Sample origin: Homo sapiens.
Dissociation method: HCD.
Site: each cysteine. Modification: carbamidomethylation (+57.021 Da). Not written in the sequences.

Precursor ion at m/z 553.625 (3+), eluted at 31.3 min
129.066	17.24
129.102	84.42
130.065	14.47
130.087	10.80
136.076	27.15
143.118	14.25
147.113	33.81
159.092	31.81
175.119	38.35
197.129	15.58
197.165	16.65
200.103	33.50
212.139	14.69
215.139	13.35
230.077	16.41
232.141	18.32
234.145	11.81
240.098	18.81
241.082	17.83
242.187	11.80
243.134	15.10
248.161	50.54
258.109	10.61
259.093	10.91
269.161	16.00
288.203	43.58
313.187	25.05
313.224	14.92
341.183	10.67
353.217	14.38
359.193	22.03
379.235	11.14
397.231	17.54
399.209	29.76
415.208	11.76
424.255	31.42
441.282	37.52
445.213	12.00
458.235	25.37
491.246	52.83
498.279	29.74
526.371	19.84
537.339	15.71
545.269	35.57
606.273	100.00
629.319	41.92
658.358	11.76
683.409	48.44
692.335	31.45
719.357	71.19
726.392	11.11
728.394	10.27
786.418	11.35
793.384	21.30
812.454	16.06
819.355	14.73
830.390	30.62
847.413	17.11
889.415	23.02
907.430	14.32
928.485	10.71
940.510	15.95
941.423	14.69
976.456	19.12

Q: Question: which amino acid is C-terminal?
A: K (lysine).

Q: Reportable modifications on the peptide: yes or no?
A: No reportable modification.

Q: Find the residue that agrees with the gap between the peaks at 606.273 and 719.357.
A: The spacing of 113.084 matches leucine or isoleucine (L/I), whose residue mass is 113.084.

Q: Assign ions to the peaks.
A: y1 +K 147.113, y2 +T 248.161, y4 +NE 491.246, y5 +D 606.273, y6 +L 719.357, y7 +Q 847.413, y8 +E 976.456, b2 +KI 242.187, b3 +A 313.224, b4 +Q 441.282, b6 +LE 683.409, b7 +E 812.454, b8 +Q 940.510, y1-H2O 129.102, y1-NH3 130.087, y3-H2O 359.193, y7-NH3 830.390, y7-H2O++ 415.208, b4-NH3 424.255, b4-H2O++ 212.139, b5-NH3 537.339, internal-AQ 200.103, internal-LE-CO 215.139, internal-DN 230.077, internal-EQ-H2O 240.098, internal-EE-H2O 241.082, internal-LE 243.134, internal-EQ 258.109, internal-EE 259.093, internal-IAQ 313.187

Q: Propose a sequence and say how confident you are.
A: KIAQLEEQLDNETK
Posterior probability: 99%

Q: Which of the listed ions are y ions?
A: y1, y2, y4, y5, y6, y7 and y8.

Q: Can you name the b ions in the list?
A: b2, b3, b4, b6, b7 and b8.

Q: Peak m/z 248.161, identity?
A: Identity of m/z 248.161: y2 - the last 2 residues (TK), charge 1+.